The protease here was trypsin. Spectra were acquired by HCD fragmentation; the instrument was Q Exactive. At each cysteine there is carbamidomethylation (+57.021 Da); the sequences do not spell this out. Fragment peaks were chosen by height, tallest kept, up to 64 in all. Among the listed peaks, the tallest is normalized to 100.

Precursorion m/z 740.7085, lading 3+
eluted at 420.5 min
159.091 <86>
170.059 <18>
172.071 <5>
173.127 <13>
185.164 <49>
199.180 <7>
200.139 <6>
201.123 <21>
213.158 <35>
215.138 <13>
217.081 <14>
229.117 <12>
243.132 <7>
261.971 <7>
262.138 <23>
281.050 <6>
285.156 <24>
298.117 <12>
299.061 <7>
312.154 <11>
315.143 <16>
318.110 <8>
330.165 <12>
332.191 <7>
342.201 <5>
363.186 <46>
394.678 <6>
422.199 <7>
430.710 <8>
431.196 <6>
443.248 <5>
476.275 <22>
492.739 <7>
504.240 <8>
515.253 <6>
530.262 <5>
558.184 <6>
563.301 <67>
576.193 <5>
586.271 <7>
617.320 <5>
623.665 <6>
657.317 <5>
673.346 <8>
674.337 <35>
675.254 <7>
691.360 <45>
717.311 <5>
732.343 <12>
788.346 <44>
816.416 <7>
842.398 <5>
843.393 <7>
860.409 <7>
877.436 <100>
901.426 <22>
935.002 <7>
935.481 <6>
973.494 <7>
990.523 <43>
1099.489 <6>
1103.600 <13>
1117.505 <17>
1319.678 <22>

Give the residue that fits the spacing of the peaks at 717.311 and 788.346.
The residue mass of alanine (A) is 71.037, which matches the gap of 71.035.

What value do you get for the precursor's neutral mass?
Multiplying (m/z − 1.00728) by 3 gives a neutral mass of 2219.104 Da.

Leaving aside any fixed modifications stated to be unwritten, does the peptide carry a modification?
No, nothing to report.

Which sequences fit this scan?
VLEEDMAITDLLWQSLTDK 99%

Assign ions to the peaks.
Imm-W (159.09), int SL-CO (173.13), a2+ (185.16), int SL (201.12), b2+ (213.16), int IT (215.14), int TD (217.08), int DL (229.12), int LE (243.13), y2+ (262.14), int ITD-H2O (312.15), int WQ (315.14), int DMA (318.11), int ITD (330.17), b3+ (342.20), y3+ (363.19), y7-NH3++ (430.71), int DMAI (431.20), int ITDL (443.25), y4+ (476.28), y5+ (563.30), b5+ (586.27), y6-H2O+ (673.35), y6-NH3+ (674.34), y6+ (691.36), b6+ (717.31), b7+ (788.35), y7-NH3+ (860.41), y7+ (877.44), b8+ (901.43), y8-NH3+ (973.49), y8+ (990.52), b10-H2O+ (1099.49), y9+ (1103.60), b10+ (1117.51), y11+ (1319.68)

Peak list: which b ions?
b2, b3, b5, b6, b7, b8 and b10.

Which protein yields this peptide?
Uncharacterized protein (TRIADDRAFT_60012, B3S725, Trichoplax adhaerens), residues 621 to 639.